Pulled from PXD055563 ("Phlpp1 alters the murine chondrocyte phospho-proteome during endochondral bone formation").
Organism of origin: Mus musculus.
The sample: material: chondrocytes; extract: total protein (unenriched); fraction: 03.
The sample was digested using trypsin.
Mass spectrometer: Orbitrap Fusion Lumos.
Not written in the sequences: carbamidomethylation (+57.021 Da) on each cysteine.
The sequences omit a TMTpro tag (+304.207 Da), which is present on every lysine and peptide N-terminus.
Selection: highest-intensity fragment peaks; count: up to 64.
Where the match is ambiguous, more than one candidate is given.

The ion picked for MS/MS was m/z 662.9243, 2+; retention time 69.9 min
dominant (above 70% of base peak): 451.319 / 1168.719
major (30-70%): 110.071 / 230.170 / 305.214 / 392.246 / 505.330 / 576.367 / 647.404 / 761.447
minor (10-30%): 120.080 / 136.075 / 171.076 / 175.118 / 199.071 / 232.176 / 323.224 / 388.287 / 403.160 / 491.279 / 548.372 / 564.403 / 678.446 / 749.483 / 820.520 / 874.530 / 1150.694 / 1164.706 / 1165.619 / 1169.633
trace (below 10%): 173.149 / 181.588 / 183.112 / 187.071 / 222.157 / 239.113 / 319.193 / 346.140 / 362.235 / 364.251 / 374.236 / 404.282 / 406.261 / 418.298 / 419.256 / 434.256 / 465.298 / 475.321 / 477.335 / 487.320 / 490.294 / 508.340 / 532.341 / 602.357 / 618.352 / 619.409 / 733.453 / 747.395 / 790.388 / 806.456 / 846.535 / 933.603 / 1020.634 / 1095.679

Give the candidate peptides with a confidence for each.
SLAANLK (prob. 0.99)

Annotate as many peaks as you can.
305.21 (intact tag), 364.25 (a1), 392.25 (b1), 451.32 (y1), 477.34 (a2), 487.32 (b2-H2O), 505.33 (b2), 548.37 (a3), 564.40 (y2), 576.37 (b3), 619.41 (a4), 647.40 (b4), 678.45 (y3), 733.45 (a5), 749.48 (y4), 761.45 (b5), 820.52 (y5), 846.54 (a6), 874.53 (b6), 933.60 (y6)